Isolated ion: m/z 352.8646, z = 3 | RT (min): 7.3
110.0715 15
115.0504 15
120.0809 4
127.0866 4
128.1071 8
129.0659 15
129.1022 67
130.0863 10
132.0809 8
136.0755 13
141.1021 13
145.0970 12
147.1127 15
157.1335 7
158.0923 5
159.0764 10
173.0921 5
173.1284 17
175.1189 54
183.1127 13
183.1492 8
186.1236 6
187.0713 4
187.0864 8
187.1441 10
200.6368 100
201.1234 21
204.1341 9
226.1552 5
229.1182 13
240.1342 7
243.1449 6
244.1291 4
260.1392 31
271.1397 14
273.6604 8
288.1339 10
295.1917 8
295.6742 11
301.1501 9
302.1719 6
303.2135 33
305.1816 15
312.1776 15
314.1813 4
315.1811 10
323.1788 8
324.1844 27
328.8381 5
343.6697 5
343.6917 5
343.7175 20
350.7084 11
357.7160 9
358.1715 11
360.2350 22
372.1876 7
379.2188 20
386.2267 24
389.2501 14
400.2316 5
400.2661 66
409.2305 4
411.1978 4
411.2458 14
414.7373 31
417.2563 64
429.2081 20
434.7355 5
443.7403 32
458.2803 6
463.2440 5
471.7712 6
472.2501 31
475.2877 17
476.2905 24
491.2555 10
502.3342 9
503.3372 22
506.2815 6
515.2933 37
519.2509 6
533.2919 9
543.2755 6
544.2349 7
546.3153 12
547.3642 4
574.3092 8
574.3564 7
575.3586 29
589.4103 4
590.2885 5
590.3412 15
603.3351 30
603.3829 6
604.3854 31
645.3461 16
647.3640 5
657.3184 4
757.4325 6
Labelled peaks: 158.09 -> y1-NH3; 175.12 -> y1; 200.64 -> y3++; 201.12 -> a2; 229.12 -> b2; 303.21 -> y2; 379.22 -> y5++; 400.27 -> y3; 414.74 -> y6++; 429.21 -> int. DAK[GG]; 463.24 -> y7-H2O++; 472.25 -> y7++; 515.29 -> y4; 544.23 -> int. DAK[GG]D; 657.32 -> b5; 757.43 -> y5
Peptide: LDAK[GG]DPKR - 99%
Modified residues: a diglycine remnant of ubiquitin on K4
Monoisotopic mass: 1055.5724 Da
Error: -0.4 ppm
Explained intensity: 30%
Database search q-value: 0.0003
Protein: 40s ribosomal protein s9 (A0A0F7SN08)
Position in protein: 62-69
Taxon: Phaffia rhodozyma
Neutral mass: 1055.572 Da
Residues the ladder does not order: none

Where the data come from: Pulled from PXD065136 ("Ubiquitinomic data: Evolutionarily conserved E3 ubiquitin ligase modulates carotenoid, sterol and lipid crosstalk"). The specimen is from Phaffia rhodozyma. Experimental condition: strain: CBS 6938; material: cells; time: 12 h culture; extract: K-ε-GG ubiquitin remnant peptide enrichment. Proteins were subjected to digestion with trypsin. The spectra come from Q Exactive HF-X, and fragmentation was by HCD.